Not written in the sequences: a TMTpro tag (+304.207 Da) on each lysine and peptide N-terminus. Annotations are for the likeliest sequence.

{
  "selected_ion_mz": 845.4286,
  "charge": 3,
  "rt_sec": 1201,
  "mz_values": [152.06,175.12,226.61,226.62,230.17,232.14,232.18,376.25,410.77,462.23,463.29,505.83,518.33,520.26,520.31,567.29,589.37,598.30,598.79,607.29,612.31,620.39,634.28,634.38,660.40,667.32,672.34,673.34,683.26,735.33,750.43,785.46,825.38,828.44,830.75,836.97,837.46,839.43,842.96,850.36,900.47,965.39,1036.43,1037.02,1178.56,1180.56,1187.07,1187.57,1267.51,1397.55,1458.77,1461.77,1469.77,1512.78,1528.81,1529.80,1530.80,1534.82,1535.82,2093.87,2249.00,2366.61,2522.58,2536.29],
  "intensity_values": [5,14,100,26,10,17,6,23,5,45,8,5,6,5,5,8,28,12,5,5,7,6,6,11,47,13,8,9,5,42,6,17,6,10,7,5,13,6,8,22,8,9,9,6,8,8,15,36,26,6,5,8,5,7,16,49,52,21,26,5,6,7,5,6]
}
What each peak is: 462.23 = y4, 735.33 = y7, 1267.51 = y13, 376.25 = b1, 850.36 = y8, 232.14 = y2, 175.12 = y1, 634.38 = b6^2, 1036.43 = y10, 965.39 = y9, 842.96 = b11^2, 900.47 = b12^2, 839.43 = parent-H2O^3, 1037.02 = b15^2, 634.28 = y6, 505.83 = b4^2
Sequence: AKTTQEGSSADDTGDTEGR [near certain, 99%]
Modifications: only the fixed ones | Calculated mass: 2533.2389 Da | Matched intensity: 27% | Bonds covered: 11 of 18 | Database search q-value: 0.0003 | Source protein: Transcriptional regulator ATRX (Atrx, Q61687) | Protein positions: 847-865 | Precursor neutral mass: 2533.264 Da

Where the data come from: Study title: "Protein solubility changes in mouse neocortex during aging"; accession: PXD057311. The specimen is from Mus musculus. The study examines how protein solubility changes in mouse neocortex during aging, profiling the insoluble proteome (insolubilome) as a readout of proteostasis. Neocortex tissue fractions from mice of different ages were labelled with 18-plex TMT, pooled and fractionated, so every run contains all conditions. The sample: run type: fraction series; material: neocortex; fraction: basic pH fraction 54. Enzyme used for proteolysis: trypsin. Data were collected with HCD fragmentation on Orbitrap Exploris 480.